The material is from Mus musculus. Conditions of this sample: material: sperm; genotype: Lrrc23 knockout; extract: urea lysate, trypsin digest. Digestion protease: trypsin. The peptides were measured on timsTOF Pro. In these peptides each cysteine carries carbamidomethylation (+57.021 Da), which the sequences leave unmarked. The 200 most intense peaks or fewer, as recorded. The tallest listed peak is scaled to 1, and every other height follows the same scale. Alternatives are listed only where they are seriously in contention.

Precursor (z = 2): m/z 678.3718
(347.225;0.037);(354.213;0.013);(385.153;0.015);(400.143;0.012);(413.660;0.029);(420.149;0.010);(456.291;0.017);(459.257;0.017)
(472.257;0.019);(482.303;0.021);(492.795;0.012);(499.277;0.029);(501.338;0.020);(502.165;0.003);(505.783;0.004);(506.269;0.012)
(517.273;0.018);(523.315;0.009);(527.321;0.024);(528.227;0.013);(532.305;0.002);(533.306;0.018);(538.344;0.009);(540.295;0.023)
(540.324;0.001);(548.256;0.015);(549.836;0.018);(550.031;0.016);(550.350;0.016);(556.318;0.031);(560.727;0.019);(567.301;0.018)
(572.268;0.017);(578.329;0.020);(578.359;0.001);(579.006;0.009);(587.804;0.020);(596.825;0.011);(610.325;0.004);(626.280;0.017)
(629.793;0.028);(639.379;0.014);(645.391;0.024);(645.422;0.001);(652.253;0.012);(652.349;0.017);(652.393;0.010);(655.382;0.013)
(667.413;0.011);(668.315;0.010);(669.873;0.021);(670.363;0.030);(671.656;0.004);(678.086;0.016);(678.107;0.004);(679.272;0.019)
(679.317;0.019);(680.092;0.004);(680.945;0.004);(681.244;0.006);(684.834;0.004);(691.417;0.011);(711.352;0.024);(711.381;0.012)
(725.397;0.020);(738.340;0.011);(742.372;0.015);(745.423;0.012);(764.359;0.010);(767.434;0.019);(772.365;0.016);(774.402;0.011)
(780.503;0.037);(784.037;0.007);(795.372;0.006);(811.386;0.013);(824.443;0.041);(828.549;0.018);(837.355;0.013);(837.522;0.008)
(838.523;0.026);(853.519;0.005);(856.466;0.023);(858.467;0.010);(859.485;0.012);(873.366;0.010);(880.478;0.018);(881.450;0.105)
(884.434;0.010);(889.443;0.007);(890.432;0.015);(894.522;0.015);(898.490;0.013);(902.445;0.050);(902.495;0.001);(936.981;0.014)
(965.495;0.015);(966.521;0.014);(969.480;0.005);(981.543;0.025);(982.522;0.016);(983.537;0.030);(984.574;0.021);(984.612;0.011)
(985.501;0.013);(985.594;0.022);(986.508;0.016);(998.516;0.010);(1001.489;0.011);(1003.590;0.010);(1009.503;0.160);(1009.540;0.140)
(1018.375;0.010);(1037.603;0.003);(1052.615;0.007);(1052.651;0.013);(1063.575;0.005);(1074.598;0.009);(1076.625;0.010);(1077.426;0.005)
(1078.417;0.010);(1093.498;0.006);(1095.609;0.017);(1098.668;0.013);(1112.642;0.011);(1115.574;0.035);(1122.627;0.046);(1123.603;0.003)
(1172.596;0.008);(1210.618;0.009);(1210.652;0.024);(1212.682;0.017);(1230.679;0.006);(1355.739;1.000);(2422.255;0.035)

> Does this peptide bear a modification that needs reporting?
None to report.

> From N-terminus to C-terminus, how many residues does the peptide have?
Length: 12 residues.

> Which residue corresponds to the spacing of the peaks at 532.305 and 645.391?
That is a gap of 113.086, so it matches leucine or isoleucine (L/I) (residue mass 113.084).

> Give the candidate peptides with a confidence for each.
GWVRPDLGQLSK - 99%

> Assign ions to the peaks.
1355.74: parent, 1009.54: b9, 881.45: b8, 1122.63: b10, 824.44: b7, 347.23: y3, 499.28: b4, 711.35: b6, 645.39: y6, 669.87: parent-NH3++, 578.33: b5-H2O, 1095.61: y10-NH3, 1112.64: y10, 532.31: y5

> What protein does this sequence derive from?
NADH dehydrogenase [ubiquinone] 1 alpha subcomplex subunit 8 (Ndufa8, Q9DCJ5), residues 116 to 127.

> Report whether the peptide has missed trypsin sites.
None were missed.